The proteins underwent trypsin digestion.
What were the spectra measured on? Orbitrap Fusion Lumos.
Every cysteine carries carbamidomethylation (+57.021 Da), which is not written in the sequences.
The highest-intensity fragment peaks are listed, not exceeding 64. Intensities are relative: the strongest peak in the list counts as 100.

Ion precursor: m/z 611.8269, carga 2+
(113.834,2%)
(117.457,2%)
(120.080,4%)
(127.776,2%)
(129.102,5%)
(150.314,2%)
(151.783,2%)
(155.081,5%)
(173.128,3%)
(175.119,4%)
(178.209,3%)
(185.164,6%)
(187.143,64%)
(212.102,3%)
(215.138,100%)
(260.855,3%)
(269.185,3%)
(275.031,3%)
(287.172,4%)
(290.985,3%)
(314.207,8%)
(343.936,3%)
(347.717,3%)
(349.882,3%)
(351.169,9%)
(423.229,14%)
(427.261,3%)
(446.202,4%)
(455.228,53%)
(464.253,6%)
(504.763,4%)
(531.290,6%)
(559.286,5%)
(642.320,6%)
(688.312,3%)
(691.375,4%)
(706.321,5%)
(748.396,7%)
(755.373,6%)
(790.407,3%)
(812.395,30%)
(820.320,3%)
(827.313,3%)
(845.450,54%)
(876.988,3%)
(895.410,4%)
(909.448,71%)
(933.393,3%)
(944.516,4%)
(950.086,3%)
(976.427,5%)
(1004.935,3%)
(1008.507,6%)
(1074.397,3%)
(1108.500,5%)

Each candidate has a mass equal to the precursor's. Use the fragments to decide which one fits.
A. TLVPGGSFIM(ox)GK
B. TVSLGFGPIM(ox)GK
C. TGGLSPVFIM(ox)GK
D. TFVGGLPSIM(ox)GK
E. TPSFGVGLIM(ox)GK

A; TLVPGGSFIM(ox)GK.

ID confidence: 99%
Peaks accounted for:
120.080,immonium F
129.102,y1-H2O
155.081,PG internal
187.143,a2
212.102,PGG internal
215.138,b2
287.172,y3-CH4SO
314.207,b3
351.169,y3
423.229,y9-CH4SO²⁺
446.202,PGGSF internal
455.228,y9²⁺
464.253,y4
504.763,y10²⁺
559.286,PGGSFI internal
691.375,y7-CH4SO
748.396,y8-CH4SO
755.373,y7
812.395,y8
845.450,y9-CH4SO
909.448,y9
944.516,y10-CH4SO
1008.507,y10